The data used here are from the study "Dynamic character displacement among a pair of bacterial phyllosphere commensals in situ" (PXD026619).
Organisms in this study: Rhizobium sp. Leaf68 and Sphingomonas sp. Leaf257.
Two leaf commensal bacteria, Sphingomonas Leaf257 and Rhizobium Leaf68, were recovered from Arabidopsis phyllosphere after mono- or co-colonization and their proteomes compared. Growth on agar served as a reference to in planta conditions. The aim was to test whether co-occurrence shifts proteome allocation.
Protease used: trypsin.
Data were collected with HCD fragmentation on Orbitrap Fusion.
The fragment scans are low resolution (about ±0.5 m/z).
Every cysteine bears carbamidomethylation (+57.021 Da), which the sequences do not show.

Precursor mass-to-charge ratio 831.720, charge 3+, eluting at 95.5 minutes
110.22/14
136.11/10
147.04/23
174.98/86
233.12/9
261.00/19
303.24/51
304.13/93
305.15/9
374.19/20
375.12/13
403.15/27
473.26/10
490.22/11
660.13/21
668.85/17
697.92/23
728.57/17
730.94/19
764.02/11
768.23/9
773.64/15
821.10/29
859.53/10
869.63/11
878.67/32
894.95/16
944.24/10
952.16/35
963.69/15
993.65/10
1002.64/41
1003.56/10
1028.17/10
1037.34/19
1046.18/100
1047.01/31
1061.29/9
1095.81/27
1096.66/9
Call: (carb)-MEVSTFDNAHSFRPMAGVVAHF (probable, 90%)
Modifications: carbamylation on the N-terminus
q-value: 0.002
Protein: Opacity protein (N4G62_08545, A0ABU5LQ67)
Location: 192-213
Order not fixed by the main ion series: S11-V18, H21-F22
Peaks accounted for: 110.22: H immonium; 147.04: a1; 174.98: b1; 303.24: y2; 304.13: b2; 374.19: y3; 403.15: b3; 473.26: y4; 490.22: b4; 660.13: y12(2+); 697.92: y19(3+); 728.57: y13(2+); 730.94: y20(3+) or b20(3+); 764.02: y14(2+); 821.10: y15(2+); 869.63: y16-18(2+); 878.67: y16(2+); 952.16: y17(2+); 993.65: y18-18(2+); 1002.64: y18(2+); 1046.18: y19(2+); 1095.81: y20(2+) or b20(2+)